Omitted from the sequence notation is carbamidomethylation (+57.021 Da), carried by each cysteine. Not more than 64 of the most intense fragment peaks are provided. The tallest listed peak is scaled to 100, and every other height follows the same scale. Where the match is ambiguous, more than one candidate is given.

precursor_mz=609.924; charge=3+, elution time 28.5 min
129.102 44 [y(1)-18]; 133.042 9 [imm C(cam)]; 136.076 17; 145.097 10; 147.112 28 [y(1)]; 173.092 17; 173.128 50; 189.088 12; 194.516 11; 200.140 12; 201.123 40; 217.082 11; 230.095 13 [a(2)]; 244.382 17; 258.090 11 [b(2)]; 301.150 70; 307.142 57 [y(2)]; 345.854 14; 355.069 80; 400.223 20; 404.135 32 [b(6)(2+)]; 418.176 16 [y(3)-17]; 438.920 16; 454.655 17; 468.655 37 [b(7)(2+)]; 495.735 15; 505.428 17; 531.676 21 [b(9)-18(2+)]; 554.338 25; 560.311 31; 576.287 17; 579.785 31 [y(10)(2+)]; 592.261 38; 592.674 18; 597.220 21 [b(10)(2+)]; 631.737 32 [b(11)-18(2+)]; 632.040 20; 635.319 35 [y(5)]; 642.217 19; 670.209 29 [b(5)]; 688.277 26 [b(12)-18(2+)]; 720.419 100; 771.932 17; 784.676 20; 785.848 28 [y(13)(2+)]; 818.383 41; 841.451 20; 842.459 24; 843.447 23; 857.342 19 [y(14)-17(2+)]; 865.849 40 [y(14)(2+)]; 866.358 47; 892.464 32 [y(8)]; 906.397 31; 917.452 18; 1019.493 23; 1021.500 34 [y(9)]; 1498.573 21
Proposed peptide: PCDCHHEGSLSLQCK
Match probability: 0.99
Modifications: only the fixed ones | Share of listed intensity explained: 37% | Precursor neutral mass: 1826.750 Da | Order not shown by the fragments: D3-H5, G8-L10, S11-Q13

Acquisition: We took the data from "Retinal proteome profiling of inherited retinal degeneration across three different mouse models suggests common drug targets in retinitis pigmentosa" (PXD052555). Sample: Mus musculus. Sample details: material: retina; genotype: Pde6b rd10 homozygous; health: retinitis pigmentosa model; time: postnatal day 38; setting: dark rearing to postnatal day 28, then cyclic light rearing for 9 days; sex: male. Cleavage enzyme: trypsin. The mass spectrometer used was Q Exactive, with HCD as the fragmentation method.